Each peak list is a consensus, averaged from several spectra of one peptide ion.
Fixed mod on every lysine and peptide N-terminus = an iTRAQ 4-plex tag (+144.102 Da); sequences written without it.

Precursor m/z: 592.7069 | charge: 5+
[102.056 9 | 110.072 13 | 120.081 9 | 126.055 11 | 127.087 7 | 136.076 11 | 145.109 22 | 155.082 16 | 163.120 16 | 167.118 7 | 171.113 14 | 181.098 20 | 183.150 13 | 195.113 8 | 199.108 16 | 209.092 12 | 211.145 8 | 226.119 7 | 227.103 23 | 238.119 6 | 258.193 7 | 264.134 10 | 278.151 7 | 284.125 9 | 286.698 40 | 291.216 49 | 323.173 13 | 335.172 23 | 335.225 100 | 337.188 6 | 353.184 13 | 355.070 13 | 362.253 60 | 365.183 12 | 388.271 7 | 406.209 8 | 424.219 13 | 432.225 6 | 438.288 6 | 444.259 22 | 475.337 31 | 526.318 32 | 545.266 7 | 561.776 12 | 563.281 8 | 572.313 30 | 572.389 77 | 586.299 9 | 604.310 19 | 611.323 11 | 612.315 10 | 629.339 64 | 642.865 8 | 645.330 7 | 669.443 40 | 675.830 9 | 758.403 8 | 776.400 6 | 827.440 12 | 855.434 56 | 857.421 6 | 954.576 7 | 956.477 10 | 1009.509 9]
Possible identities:
* LGEQGPEPGPTPPQT[Phospho]PTPPSTPPLAK: 50%
* LGEQGPEPGPTPPQTPT[Phospho]PPSTPPLAK: 35%
* LGEQGPEPGPT[Phospho]PPQTPTPPSTPPLAK: 15%
Peak identities, taking the likeliest candidate:
- imm(E), 102.056
- internal GP-28, 127.087
- cleaved tag, 145.109
- internal GP, 155.082
- internal PP-28, 167.118
- internal PT-28, 171.113
- internal PT-18, 181.098
- internal PL-28, 183.150
- internal PP, 195.113
- internal PT, 199.108
- internal PE-18, 209.092
- internal PL, 211.145
- internal PQ, 226.119
- internal PE, 227.103
- b1, 258.193
- internal GPE, 284.125
- y4^2, 286.698
- y1, 291.216
- internal PPQ, 323.173
- y5^2, 335.225
- internal PGPT, 353.184
- y2, 362.253
- internal TPPQ, 424.219
- b3, 444.259
- y3, 475.337
- y9^2, 526.318
- b4, 572.313
- y4, 572.389
- b5-18, 611.323
- b5-17, 612.315
- b5, 629.339
- y5, 669.443
- a7, 827.440
- b7, 855.434
- y8, 954.576
- b9, 1009.509

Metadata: The biological material was derived from Mus musculus. Fragmentation used: HCD.